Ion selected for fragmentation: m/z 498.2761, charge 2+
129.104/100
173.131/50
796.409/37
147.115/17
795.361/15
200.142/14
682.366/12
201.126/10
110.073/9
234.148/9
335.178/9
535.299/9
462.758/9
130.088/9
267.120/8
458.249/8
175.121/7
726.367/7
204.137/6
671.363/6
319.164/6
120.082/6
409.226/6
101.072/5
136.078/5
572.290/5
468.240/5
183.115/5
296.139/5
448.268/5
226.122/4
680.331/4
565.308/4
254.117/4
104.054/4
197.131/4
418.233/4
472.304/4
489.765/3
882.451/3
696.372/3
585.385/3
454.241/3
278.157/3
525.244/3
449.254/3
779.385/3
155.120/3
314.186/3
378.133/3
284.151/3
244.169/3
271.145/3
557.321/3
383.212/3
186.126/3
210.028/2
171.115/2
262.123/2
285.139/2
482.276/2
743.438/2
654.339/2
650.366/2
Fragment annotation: 104.054 [Imm-M]; 120.082 [Imm-F]; 129.104 [y1-H2O+]; 130.088 [y1-NH3+]; 147.115 [y1+]; 183.115 [b2-NH3+]; 200.142 [b2+]; 278.157 [y2+]; 314.186 [b3+]; 335.178 [y3+]; 448.268 [y4+]; 454.241 [y8-NH3++]; 462.758 [y8++]; 489.765 [parent-NH3++]; 535.299 [y5+]; 682.366 [y6+]; 779.385 [y7-NH3+]; 796.409 [y7+]
Best match: AKNFSLGMK (99%)
Modifications: none; Formula: C44H74N12O12S; Theoretical neutral mass: 994.5270 Da; Bond coverage: 8 of 8; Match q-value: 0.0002; Precursor neutral mass: 994.538 Da

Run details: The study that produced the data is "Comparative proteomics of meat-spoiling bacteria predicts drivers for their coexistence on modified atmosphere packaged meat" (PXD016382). Recorded for this sample: material: bacterial cells; medium: meat simulation medium; time: exponential growth phase. Proteolysis: trypsin. MS/MS on Q Exactive HF-X, fragmentation by HCD.